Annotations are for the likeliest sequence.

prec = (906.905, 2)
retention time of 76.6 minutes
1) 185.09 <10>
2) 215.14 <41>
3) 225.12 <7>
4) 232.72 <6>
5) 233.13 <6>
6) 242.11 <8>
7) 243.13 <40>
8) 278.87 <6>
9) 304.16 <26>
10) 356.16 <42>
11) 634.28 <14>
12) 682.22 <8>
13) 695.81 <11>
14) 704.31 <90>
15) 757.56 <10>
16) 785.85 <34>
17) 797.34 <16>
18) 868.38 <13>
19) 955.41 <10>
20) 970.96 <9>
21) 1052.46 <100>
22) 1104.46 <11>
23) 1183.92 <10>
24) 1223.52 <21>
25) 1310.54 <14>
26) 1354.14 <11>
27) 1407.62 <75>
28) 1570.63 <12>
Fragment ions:
int. PS	185.09
a2	215.14
b2-H2O	225.12
int. PSG	242.11
b2	243.13
y2	304.16
int. PSGN	356.16
y5	634.28
y13 2+	704.31
y14 2+	785.85
y6	797.34
y7	868.38
y8	955.41
y9	1052.46
y11	1223.52
y12	1310.54
y13	1407.62
Peptide matches:
#1 EIYPSGNPSAYSQDER (prob. 0.99)
Molecular formula: C77H113N21O30; Matched intensity: 85%; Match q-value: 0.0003; Protein's organism: Aquifex aeolicus; Specificity: one end was not made by the enzyme; Order not fixed by the main ion series: E1-I2, G6-N7, S12-D14, E15-R16

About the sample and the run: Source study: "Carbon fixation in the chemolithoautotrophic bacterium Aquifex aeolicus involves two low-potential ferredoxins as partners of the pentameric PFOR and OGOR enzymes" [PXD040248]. Sampled organism(s): Aquifex aeolicus. The sample: strain: VF5; material: cells; medium: SME mineral medium with thiosulfate under H2/CO2; time: late exponential phase; extract: total protein extract (5% SDS), S-Trap digestion. The protein sample was treated with trypsin for digestion. MS/MS on Q Exactive, fragmentation by HCD.